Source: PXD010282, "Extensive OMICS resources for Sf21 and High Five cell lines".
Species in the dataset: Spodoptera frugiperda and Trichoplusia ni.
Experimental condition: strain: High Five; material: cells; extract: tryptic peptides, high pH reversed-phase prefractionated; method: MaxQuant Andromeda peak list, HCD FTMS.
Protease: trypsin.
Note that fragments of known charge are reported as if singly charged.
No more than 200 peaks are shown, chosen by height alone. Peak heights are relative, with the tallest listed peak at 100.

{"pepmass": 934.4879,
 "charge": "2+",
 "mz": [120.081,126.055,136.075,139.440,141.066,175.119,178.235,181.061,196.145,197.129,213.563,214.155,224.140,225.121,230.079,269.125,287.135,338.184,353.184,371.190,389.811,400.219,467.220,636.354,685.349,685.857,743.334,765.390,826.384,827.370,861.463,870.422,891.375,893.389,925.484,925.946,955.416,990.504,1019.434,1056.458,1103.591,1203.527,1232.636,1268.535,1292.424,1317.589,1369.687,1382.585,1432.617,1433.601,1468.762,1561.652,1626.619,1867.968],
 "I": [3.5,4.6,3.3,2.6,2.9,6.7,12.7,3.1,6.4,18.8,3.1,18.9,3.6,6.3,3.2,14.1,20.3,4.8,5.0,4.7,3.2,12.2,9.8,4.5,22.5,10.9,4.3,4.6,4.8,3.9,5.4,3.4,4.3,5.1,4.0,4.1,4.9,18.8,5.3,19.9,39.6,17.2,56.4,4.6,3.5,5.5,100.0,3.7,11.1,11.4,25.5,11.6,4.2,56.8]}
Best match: GTQLVHEIEMNNLITR, 0.99
Mods: none
Molecular formula: C79H134N24O26S
Monoisotopic mass: 1866.9622 Da
Precursor error: -0.5 ppm
Matched intensity: 62%
Cleavages seen: 8 of 15
Species: Trichoplusia ni
Observed mass: 1866.961 Da
Order not shown by the fragments: G1-Q3, M10-T15
Labelled peaks:
- b2-H2O, 141.066
- y1, 175.119
- b3-H2O, 269.125
- b3, 287.135
- b4, 400.219
- b6, 636.354
- y11++, 685.349
- y11++ isotope, 685.857
- b7, 765.390
- y7, 861.463
- precursor-H2O++, 925.484
- y8, 990.504
- y9, 1103.591
- y10, 1232.636
- y11, 1369.687
- y12, 1468.762
- precursor, 1867.968